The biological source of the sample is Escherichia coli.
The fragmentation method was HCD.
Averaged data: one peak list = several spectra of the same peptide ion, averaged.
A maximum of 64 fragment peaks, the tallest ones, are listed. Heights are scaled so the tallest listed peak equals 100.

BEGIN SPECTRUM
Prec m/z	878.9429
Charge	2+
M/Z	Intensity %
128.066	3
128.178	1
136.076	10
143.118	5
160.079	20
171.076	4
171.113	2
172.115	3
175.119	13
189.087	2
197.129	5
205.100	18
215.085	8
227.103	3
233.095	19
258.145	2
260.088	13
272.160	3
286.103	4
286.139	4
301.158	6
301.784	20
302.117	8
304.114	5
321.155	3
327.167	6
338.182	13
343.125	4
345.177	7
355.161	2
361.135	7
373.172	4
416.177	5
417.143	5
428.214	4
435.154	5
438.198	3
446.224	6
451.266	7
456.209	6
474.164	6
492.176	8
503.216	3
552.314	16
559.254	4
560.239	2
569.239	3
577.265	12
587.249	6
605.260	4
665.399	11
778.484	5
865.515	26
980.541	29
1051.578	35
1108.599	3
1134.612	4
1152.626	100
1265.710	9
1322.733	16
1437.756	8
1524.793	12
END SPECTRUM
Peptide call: MTSDGITADSLLTIYR (very strong)
Modified residues: none
Chemical formula: C75H125N19O27S
Monoisotopic mass: 1755.8713 Da
Matched intensity: 79%
Order not fixed by the main ion series: M1-T2
Ion assignments: 136.076 = Y immonium; 143.118 = internal GI-28; 171.076 = internal TS-18; 171.113 = internal GI; 175.119 = y1; 189.087 = internal TS; 205.100 = a2; 215.085 = b2-18; 233.095 = b2; 260.088 = internal SDG; 272.160 = internal GIT; 286.103 = internal TSD-18; 286.139 = internal DGI; 302.117 = b3-18; 304.114 = internal TSD; 321.155 = y2-17; 338.182 = y2; 361.135 = internal TSDG; 373.172 = internal SDGI; 417.143 = b4-18; 435.154 = b4; 451.266 = y3; 474.164 = b5-18; 492.176 = b5; 552.314 = y4; 577.265 = a6; 587.249 = b6-18; 605.260 = b6; 665.399 = y5; 778.484 = y6; 865.515 = y7; 980.541 = y8; 1051.578 = y9; 1134.612 = y10-18; 1152.626 = y10; 1265.710 = y11; 1322.733 = y12; 1437.756 = y13; 1524.793 = y14